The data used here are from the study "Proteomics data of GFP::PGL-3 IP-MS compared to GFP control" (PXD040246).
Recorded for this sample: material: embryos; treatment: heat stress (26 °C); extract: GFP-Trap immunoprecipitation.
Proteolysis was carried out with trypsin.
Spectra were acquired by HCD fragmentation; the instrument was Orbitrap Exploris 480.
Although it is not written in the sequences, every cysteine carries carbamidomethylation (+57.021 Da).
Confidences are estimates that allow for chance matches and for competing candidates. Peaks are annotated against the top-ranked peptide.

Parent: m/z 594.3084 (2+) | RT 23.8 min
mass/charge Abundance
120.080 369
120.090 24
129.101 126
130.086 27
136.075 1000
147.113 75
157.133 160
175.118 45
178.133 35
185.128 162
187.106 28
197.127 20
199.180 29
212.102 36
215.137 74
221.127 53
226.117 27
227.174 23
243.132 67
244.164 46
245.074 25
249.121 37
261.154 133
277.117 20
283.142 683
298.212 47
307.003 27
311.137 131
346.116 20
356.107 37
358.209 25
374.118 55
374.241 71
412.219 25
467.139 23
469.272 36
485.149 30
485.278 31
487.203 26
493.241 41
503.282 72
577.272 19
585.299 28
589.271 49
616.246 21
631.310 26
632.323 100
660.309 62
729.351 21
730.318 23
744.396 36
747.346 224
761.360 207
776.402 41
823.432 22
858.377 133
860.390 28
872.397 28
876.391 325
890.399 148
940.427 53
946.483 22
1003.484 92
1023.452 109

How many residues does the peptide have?
11 residues.

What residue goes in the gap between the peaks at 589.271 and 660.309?
The step is 71.038; alanine (A) has residue mass 71.037 and matches it.

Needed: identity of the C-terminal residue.
It is lysine (K).

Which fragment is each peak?
m/z 129.10: y1-H2O
m/z 130.09: y1-NH3
m/z 147.11: y1
m/z 157.13: a2
m/z 185.13: b2
m/z 244.16: y2
m/z 298.21: b3
m/z 346.12: int. CAN
m/z 358.21: y3
m/z 412.22: y4-NH3
m/z 493.24: y9-H2O(2+)
m/z 585.30: parent-H2O(2+)
m/z 589.27: y5
m/z 660.31: y6
m/z 761.36: y7
m/z 872.40: y8-H2O
m/z 890.40: y8
m/z 1003.48: y9

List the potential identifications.
ALLETACANPK
Confidence: firm